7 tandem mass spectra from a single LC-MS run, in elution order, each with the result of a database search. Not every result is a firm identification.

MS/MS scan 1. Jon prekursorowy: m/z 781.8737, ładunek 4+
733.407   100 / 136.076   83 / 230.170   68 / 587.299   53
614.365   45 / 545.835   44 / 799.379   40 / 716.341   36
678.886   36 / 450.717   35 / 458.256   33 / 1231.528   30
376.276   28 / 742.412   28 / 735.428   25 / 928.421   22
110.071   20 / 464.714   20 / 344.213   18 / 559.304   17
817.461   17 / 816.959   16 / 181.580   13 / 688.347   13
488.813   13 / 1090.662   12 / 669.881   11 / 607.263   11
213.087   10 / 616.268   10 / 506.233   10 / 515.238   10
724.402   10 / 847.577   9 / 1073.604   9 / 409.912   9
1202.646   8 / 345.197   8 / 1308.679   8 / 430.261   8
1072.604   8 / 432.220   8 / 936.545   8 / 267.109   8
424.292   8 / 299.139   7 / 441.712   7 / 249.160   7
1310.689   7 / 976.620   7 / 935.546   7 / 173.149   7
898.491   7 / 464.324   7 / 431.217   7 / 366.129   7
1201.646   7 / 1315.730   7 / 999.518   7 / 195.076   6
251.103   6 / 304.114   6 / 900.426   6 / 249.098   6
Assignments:
376.276	y1
847.577	y3
424.292	y3++
976.620	y4
488.813	y4++
1090.662	y5
545.835	y5++
614.365	y6++
409.912	y6+++
678.886	y7++
735.428	y8++
816.959	y9++
898.491	y10++
999.518	y12++
344.213	b1
458.256	b2
587.299	b3
716.341	b4
669.881	y7-H2O++
799.379	b5-H3PO4
928.421	b6-H3PO4
1231.528	b9-H3PO4
430.261	a2
559.304	a3
688.347	a4
249.098	int. EH-H2O
267.109	int. EH
304.114	int. TSD
366.129	int. SDY
110.071	Imm-H
136.076	Imm-Y
230.170	cleaved tag
817.461	y9++ M+1
Likeliest peptide: (+229.16)-NNEET(+79.97)ETSDYYIEHNENK(+229.16)K(+229.16) (confident)

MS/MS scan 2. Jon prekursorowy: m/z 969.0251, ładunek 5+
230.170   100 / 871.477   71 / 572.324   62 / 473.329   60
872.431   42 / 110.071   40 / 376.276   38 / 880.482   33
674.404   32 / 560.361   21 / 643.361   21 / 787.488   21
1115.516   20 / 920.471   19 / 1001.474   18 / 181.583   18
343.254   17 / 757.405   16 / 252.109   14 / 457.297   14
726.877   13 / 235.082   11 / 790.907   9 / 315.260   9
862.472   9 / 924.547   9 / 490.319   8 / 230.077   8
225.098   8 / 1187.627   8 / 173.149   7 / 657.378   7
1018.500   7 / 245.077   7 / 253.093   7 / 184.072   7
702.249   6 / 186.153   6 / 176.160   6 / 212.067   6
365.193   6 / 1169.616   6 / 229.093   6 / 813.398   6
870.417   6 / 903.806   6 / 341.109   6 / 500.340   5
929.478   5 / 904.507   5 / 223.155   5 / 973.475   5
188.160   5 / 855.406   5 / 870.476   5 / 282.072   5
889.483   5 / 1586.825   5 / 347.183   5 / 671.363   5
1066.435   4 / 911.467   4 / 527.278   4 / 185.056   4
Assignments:
376.276	y1
473.329	y2
560.361	y3
674.404	y4
787.488	y5
924.547	y6
813.398	y12++
870.417	y13++
343.254	b1
457.297	b2
572.324	b3
643.361	b4
757.405	b5
872.431	b6
1001.474	b7
1115.516	b8
657.378	y4-NH3
855.406	b6-NH3
315.260	a1
973.475	a7
225.098	int. DH-CO
229.093	int. NN
230.077	int. ND
245.077	int. DE
252.109	int. NH
253.093	int. DH
365.193	int. NHI
110.071	Imm-H
230.170	cleaved tag
Likeliest peptide: (+229.16)-LNDANDENIS(+79.97)NDENNANDENNVNHINHGYNDDHLNSPK(+229.16) (fairly confident)

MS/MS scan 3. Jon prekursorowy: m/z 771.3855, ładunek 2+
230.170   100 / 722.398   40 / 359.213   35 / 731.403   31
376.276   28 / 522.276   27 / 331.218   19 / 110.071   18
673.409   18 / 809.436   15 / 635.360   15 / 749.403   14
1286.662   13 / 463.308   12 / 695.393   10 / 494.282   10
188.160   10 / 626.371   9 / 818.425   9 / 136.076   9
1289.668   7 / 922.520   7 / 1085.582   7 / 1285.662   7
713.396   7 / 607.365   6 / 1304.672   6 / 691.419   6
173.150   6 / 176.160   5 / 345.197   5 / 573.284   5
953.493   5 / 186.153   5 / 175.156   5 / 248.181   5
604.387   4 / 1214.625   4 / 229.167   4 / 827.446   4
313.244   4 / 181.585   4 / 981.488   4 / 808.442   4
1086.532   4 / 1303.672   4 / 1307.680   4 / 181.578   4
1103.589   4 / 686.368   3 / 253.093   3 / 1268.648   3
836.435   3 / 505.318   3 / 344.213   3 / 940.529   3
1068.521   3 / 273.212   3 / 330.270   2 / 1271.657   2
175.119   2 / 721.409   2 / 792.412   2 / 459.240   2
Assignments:
376.276	y1
463.308	y2
626.371	y3
359.213	b1
522.276	b2
635.360	b3
749.403	b4
695.393	y4-H3PO4
809.436	y5-H3PO4
922.520	y6-H3PO4
1085.582	y7-H3PO4
818.425	b5-H3PO4
981.488	b6-H3PO4
1068.521	b7-H3PO4
331.218	a1
494.282	a2
607.365	a3
721.409	a4
722.398	parent-H3PO4++
136.076	Imm-Y
230.170	cleaved tag
Likeliest peptide: (+229.16)-EYLNS(+79.97)YSK(+229.16) (confident)

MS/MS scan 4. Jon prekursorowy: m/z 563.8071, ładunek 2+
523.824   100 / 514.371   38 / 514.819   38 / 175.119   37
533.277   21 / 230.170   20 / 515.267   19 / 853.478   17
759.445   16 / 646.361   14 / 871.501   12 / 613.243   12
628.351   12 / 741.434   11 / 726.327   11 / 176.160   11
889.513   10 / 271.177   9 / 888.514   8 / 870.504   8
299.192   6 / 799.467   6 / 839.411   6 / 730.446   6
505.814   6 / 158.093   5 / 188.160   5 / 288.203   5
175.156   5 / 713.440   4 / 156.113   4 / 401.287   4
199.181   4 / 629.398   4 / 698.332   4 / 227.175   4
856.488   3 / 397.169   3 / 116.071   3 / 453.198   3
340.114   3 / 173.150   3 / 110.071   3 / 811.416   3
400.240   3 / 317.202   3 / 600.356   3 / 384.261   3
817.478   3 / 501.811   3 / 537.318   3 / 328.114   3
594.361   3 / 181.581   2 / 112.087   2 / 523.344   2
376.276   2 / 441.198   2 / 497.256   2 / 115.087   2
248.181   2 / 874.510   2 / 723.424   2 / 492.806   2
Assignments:
175.119	y1
288.203	y2
401.287	y3
514.371	y4
629.398	y5
730.446	y6
397.169	b1
613.243	b3
726.327	b4
839.411	b5
158.093	y1-NH3
271.177	y2-NH3
384.261	y3-NH3
400.240	b2-H3PO4
515.267	b3-H3PO4
628.351	b4-H3PO4
741.434	b5-H3PO4
698.332	a4
811.416	a5
514.819	parent-H3PO4++
112.087	Imm-R-NH3
230.170	cleaved tag
Likeliest peptide: (+229.16)-S(+79.97)TDLLIR (fairly confident); alternatively (+229.16)-S(+79.97)TDLIIR (doubtful)
The I/L forms fit the peaks equally well.

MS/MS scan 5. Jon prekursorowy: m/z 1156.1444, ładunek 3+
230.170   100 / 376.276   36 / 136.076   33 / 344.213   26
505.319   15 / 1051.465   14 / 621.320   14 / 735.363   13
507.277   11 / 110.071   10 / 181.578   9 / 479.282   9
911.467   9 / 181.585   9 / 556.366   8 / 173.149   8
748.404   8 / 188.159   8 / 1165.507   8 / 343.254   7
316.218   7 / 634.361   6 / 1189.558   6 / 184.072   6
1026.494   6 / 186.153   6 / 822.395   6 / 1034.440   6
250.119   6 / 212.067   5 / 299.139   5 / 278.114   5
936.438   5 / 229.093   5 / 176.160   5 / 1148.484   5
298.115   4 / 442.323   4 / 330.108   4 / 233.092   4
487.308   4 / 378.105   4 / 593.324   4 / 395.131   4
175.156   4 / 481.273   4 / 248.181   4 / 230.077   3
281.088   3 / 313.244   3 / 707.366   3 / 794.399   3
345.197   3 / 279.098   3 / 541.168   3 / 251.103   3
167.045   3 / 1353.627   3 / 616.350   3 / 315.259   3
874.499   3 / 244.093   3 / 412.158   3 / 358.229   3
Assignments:
376.276	y1
505.319	y2
634.361	y3
748.404	y4
911.467	y5
1026.494	y6
1189.558	y7
344.213	b1
507.277	b2
621.320	b3
735.363	b4
822.395	b5
936.438	b6
1051.465	b7
1165.507	b8
487.308	y2-H2O
616.350	y3-H2O
1034.440	b7-NH3
1148.484	b8-NH3
316.218	a1
479.282	a2
593.324	a3
707.366	a4
794.399	a5
229.093	int. NN
230.077	int. ND
244.093	int. NE
250.119	int. YN-CO
251.103	int. YD-CO
278.114	int. YN
279.098	int. YD
136.076	Imm-Y
230.170	cleaved tag
Likeliest peptide: (+229.16)-NYNNSNDNYNS(+79.97)NNNYYYDYNEEK(+229.16) (doubtful); alternatively (+229.16)-NYNNSNDNYNSNNNYY(+79.97)YDYNEEK(+229.16) (doubtful); alternatively (+229.16)-NYNNSNDNYNSNNNY(+79.97)YYDYNEEK(+229.16) (doubtful); alternatively (+229.16)-NYNNSNDNY(+79.97)NSNNNYYYDYNEEK(+229.16) (doubtful)
Localization is not certain.

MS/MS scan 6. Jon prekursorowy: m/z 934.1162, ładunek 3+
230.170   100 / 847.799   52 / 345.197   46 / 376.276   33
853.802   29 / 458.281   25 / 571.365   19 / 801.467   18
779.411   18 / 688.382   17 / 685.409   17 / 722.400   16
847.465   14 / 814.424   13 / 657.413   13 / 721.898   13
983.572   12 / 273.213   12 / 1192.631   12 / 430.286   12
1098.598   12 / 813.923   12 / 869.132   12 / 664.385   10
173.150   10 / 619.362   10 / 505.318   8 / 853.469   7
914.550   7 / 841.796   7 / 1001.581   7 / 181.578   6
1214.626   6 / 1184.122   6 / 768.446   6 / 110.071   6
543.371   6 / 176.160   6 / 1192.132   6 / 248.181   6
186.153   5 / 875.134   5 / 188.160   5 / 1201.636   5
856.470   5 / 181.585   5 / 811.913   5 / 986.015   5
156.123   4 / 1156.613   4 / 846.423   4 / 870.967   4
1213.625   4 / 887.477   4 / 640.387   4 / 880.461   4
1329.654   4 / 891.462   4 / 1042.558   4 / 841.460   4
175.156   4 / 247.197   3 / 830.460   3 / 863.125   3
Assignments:
376.276	y1
505.318	y2
619.362	y3
345.197	b1
458.281	b2
571.365	b3
685.409	b4
688.382	y4-H3PO4
801.467	y5-H3PO4
914.550	y6-H3PO4
1001.581	y7-H3PO4
768.446	b5-CH4SO
430.286	a2
543.371	a3
657.413	a4
230.170	cleaved tag
Likeliest peptide: (+229.16)-DLLNM(+15.99)S(+79.97)K(+229.16)DDDSILS(+79.97)NEK(+229.16) (fairly confident); alternatively (+229.16)-DLLNM(+15.99)SK(+229.16)DDDS(+79.97)ILS(+79.97)NEK(+229.16) (doubtful)
Localization is not certain.

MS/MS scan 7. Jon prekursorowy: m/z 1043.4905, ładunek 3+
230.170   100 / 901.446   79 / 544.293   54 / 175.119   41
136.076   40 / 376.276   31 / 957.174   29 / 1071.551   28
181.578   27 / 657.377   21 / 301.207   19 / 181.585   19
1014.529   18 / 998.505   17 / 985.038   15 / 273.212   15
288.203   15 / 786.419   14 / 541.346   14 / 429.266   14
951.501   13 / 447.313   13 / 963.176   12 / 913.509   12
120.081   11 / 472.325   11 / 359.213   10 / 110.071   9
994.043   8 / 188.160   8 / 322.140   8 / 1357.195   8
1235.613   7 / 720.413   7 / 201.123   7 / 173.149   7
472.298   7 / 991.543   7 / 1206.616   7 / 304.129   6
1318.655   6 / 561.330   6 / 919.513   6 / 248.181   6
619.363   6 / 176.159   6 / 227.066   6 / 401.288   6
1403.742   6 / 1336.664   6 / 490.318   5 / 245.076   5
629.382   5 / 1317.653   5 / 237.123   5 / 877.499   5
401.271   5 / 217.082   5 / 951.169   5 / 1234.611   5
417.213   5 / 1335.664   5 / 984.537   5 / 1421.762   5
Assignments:
175.119	y1
288.203	y2
401.288	y3
472.325	y4
301.207	b1
429.266	b2
544.293	b3
657.377	b4
786.419	b5
901.446	b6
1014.529	b7
1071.551	b8
1234.611	b9
1335.664	b10
541.346	y5-H3PO4
1317.653	b10-H2O
273.212	a1
401.271	a2
629.382	a4
1206.616	a9
217.082	int. SE
227.066	int. ED-H2O
245.076	int. ED
304.129	int. GYT-H2O
322.140	int. GYT
136.076	Imm-Y
230.170	cleaved tag
1235.613	b9 M+1
1318.655	b10-H2O M+1
1336.664	b10 M+1
Likeliest peptide: (+229.16)-AQDIEDIGYTIM(+15.99)SELNS(+79.97)QRS(+79.97)AILR (tentative); alternatively (+229.16)-AQDIEDIGYTIM(+15.99)S(+79.97)ELNSQRS(+79.97)AILR (doubtful)
Localization is not certain.

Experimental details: Derived from Plasmodium falciparum 3D7. Conditions of this sample: strain: 3D7 DiCre PP7-HA:loxP; material: schizonts (saponin-lysed parasite pellet); medium: RPMI 1640 with Albumax II in human erythrocytes; extract: SMOAC phosphopeptide enrichment, basic reversed-phase fractionation; tmt channels: vehicle (DMSO) vs rapamycin-induced PP7 disruption, 5 each; fraction: fraction 4. The proteins underwent trypsin digestion. Fragmentation: HCD; instrument: Orbitrap Eclipse.